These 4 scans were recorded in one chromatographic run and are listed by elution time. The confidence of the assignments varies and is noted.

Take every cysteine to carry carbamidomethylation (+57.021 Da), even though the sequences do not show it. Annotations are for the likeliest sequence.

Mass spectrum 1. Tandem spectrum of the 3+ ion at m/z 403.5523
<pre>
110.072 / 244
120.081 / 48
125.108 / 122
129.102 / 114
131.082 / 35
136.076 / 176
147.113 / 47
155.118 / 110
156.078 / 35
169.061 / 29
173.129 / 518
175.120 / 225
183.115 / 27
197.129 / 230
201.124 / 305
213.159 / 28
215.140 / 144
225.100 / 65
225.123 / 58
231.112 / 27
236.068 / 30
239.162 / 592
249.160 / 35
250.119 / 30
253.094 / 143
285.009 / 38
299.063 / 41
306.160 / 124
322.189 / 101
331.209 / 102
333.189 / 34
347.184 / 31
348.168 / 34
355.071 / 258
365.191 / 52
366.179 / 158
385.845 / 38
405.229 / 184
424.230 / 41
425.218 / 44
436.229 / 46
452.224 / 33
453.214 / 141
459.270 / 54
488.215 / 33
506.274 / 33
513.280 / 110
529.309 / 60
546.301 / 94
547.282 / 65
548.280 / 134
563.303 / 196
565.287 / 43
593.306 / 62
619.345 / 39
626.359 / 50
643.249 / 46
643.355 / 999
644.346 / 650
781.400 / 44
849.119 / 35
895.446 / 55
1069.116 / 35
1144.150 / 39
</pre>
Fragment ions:
m/z 175.120: y1
m/z 331.209: y3
m/z 459.270: y4
m/z 546.301: y5
m/z 643.355: y6
m/z 895.446: y8
m/z 548.280: y10 2+
m/z 201.124: b2
m/z 183.115: b2-H2O
m/z 173.129: a2
m/z 366.179: internal IN(deam)H
m/z 453.214: internal SIN(deam)H
m/z 110.072: imm H
Best candidate: LSIN(deam)HPSQGVR - 95%; or LSINHPSQ(deam)GVR - 5%

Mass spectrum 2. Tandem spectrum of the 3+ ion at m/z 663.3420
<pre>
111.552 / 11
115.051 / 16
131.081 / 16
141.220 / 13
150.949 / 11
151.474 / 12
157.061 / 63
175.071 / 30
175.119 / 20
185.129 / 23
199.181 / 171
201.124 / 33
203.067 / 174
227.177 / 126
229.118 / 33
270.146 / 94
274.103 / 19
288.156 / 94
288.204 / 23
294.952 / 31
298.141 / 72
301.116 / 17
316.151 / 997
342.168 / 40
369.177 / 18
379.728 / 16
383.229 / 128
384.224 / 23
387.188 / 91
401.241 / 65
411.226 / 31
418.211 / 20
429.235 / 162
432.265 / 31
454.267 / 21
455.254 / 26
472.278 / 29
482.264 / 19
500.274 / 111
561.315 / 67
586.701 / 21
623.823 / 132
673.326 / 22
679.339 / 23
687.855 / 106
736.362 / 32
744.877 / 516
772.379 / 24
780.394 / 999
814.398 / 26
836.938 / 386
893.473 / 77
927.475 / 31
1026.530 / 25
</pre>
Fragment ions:
m/z 175.119: y1
m/z 432.265: y3
m/z 561.315: y4
m/z 623.823: y10 2+
m/z 687.855: y11 2+
m/z 744.877: y12 2+
m/z 780.394: y13 2+
m/z 836.938: y14 2+
m/z 893.473: y15 2+
m/z 203.067: b2
m/z 316.151: b3
m/z 429.235: b4
m/z 500.274: b5
m/z 673.326: y5-NH3
m/z 679.339: y11-NH3 2+
m/z 736.362: y12-NH3 2+
m/z 298.141: b3-H2O
m/z 411.226: b4-H2O
m/z 482.264: b5-H2O
m/z 175.071: a2
m/z 288.156: a3
m/z 401.241: a4
m/z 472.278: a5
m/z 185.129: internal LA
m/z 199.181: internal LL-CO
m/z 201.124: internal DL-CO
m/z 227.177: internal LL
m/z 229.118: internal DL
Best candidate: SDLLANQSQEVLEERTR - 99%

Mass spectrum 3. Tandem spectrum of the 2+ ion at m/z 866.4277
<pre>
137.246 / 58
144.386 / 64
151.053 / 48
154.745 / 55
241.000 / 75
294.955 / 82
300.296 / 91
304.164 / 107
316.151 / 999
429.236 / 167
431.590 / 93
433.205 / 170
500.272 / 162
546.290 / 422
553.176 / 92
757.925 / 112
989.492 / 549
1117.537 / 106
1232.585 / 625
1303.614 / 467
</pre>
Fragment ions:
m/z 304.164: y2
m/z 433.205: y3
m/z 546.290: y4
m/z 989.492: y8
m/z 1232.585: y10
m/z 1303.614: y11
m/z 316.151: b3
m/z 429.236: b4
m/z 500.272: b5
Best candidate: SDLLAN(deam)QSQEVLEER - 80%; or SDLLANQ(deam)SQEVLEER - 15%

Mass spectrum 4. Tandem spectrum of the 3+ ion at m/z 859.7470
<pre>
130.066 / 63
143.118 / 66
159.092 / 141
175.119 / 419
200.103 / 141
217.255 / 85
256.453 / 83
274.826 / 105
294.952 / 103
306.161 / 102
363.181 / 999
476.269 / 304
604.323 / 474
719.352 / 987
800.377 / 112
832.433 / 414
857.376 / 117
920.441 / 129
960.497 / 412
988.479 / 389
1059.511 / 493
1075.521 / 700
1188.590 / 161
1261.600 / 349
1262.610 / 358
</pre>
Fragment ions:
m/z 175.119: y1
m/z 306.161: y2
m/z 363.181: y3
m/z 476.269: y4
m/z 604.323: y5
m/z 719.352: y6
m/z 832.433: y7
m/z 960.497: y8
m/z 1075.521: y9
m/z 1261.600: y10
m/z 988.479: b9
m/z 1059.511: b10
m/z 857.376: b8-H2O
m/z 920.441: b16-H2O 2+
m/z 200.103: internal AQ
m/z 159.092: imm W
m/z 1262.610: y10 isotope
Best candidate: YTEHSTVGLAQQWDQLDQLGMR at M+1 - 90%

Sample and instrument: Derived from Homo sapiens. Protease: trypsin. Method used for fragmentation: HCD.